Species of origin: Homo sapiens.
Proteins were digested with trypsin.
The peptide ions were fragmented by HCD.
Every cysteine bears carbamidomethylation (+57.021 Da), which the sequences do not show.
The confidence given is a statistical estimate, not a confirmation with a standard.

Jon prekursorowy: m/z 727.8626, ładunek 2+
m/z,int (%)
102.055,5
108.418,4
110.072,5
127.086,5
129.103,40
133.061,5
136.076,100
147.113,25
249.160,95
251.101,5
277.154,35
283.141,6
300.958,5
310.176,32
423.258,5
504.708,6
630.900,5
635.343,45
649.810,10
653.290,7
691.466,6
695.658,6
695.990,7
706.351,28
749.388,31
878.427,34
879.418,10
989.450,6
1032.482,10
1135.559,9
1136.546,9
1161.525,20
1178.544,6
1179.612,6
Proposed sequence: [+43.0058]-LYEKENPDIYK - confident, 99%
Mods: carbamylation on the N-terminus
Precursor mass error: +1.2 ppm
From protein: WW domain-binding protein 11 (WBP11, Q9Y2W2)
Taxon: Homo sapiens
Interpreted peaks:
ion	m/z
Y immonium	136.076
internal IY-CO	249.160
y5	635.343
a1	129.103
internal IY	277.154
y7	878.427
y2	310.176
y6	749.388
b5	706.351
y1	147.113
y10++	649.810
b8	1032.482
y9	1135.559
E immonium	102.055
y3	423.258